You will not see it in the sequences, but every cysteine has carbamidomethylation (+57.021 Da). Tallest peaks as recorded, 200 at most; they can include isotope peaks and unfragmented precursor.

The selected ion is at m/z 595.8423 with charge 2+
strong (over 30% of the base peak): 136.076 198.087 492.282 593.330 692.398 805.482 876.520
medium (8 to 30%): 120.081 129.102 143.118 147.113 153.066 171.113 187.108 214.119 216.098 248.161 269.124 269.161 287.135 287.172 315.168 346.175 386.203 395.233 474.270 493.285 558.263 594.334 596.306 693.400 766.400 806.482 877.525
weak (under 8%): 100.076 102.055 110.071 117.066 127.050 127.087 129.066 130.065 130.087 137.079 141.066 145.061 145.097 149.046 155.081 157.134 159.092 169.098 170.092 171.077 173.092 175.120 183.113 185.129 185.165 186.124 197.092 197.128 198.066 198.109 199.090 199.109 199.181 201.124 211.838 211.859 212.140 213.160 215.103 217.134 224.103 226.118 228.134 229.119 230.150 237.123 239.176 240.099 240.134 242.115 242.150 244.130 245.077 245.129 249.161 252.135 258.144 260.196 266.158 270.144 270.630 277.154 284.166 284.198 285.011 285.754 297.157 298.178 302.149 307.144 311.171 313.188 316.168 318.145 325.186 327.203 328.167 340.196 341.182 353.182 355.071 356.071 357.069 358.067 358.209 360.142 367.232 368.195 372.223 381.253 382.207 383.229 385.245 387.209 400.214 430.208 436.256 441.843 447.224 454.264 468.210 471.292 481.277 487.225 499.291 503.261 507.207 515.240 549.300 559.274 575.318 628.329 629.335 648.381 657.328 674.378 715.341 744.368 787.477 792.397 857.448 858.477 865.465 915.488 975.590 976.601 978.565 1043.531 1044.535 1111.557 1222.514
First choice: GSAVALVTPFTK 0.99
Mods: none
Cleavages seen: 10 of 11
Source protein: 4-hydroxy-tetrahydrodipicolinate synthase (dapA3, Q17ZX0)
Residues: 5-16
Organism: Clostridioides difficile
Neutral mass: 1189.670 Da
Residues the ladder does not order: G1-S2
Ion assignments: 117.066: a(2)+ | 120.081: imm. F | 127.050: b(2)-H2O+ | 129.102: y(1)-H2O+ | 130.087: y(1)-NH3+ | 143.118: int(AV-CO) | 145.061: b(2)+ | 147.113: y(1)+ | 157.134: int(AL-CO) | 171.113: int(AV) | 183.113: int(VT-H2O) | 185.129: int(AL) | 185.165: int(LV-CO) | 198.087: b(3)-H2O+ | 199.090: b(3)-H2O+ isotope | 199.109: int(TP) | 201.124: int(VT) | 213.160: int(LV) | 216.098: b(3)+ | 217.134: int(PF-CO) | 230.150: y(2)-H2O+ | 240.134: int(SAV-H2O) | 242.150: int(AVA) | 245.129: int(PF) | 248.161: y(2)+ | 249.161: y(2)+ isotope | 258.144: int(SAV) | 284.198: int(VAL) | 287.172: a(4)+ | 297.157: b(4)-H2O+ | 298.178: int(VTP) | 315.168: b(4)+ | 316.168: b(4)+ isotope | 328.167: int(TPF-H2O) | 346.175: int(TPF) | 358.209: a(5)+ | 368.195: b(5)-H2O+ | 385.245: int(ALVT) | 386.203: b(5)+ | 387.209: b(5)+ isotope | 395.233: y(3)+ | 447.224: int(TPFT) | 471.292: a(6)+ | 474.270: y(4)-H2O+ | 481.277: b(6)-H2O+ | 492.282: y(4)+ | 493.285: y(4)+ isotope | 499.291: b(6)+ | 575.318: y(5)-H2O+ | 593.330: y(5)+ | 594.334: y(5)+ isotope | 692.398: y(6)+ | 693.400: y(6)+ isotope | 787.477: y(7)-H2O+ | 805.482: y(7)+ | 806.482: y(7)+ isotope | 876.520: y(8)+ | 877.525: y(8)+ isotope | 975.590: y(9)+ | 976.601: y(9)+ isotope

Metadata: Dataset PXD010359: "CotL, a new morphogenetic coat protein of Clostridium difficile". The sample was taken from Clostridioides difficile 630. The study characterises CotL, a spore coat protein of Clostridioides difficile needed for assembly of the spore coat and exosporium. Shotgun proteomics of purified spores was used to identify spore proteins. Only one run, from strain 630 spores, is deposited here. Recorded for this sample: strain: 630; material: spores; extract: total spore proteins, urea 8 M. For digestion, trypsin was used. Mass spectrometer Q Exactive HF, fragmentation HCD.